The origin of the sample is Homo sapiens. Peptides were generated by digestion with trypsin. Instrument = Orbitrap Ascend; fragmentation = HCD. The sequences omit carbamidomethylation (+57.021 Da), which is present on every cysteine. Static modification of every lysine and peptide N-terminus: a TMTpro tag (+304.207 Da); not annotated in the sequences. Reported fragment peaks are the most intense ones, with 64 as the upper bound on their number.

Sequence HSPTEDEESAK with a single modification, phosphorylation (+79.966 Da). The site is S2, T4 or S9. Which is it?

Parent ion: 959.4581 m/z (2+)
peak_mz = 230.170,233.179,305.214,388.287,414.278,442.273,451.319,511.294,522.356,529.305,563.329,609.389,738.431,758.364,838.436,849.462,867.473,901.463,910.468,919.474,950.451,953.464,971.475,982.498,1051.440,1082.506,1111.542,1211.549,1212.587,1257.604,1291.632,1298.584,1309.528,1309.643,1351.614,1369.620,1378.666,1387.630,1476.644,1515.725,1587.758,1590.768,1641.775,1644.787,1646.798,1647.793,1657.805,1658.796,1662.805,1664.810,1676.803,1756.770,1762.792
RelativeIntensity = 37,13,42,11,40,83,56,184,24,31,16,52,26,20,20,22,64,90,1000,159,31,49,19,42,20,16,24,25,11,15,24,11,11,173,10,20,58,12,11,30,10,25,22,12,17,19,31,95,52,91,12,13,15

S2 accounts for y8 at 1212.587 and y9 at 1309.643, which T4 cannot do. There is a fit between y3 at 609.389, y5 at 867.473 and y9 at 1309.643 and S2, and none between y3 at 609.389, y5 at 867.473 and y9 at 1309.643 and S9. It sits on S2: HS[Phospho]PTEDEESAK.

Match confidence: firm, 99%
Ion assignments: cleaved tag 305.214 | a1 414.278 | b1 442.273 | y1 451.319 | b2-H3PO4 511.294 | y2 522.356 | y3 609.389 | y4 738.431 | b5-H3PO4 838.436 | y5-H2O 849.462 | y5 867.473 | precursor-H3PO4^2 910.468 | precursor-H2O^2 950.451 | b6-H3PO4 953.464 | y6 982.498 | b6 1051.440 | b7-H3PO4 1082.506 | y7 1111.542 | b8-H3PO4 1211.549 | y8 1212.587 | y9-H2O 1291.632 | b9-H3PO4 1298.584 | b8 1309.528 | y9 1309.643 | b10-H3PO4 1369.620 | y10-H3PO4 1378.666 | y10 1476.644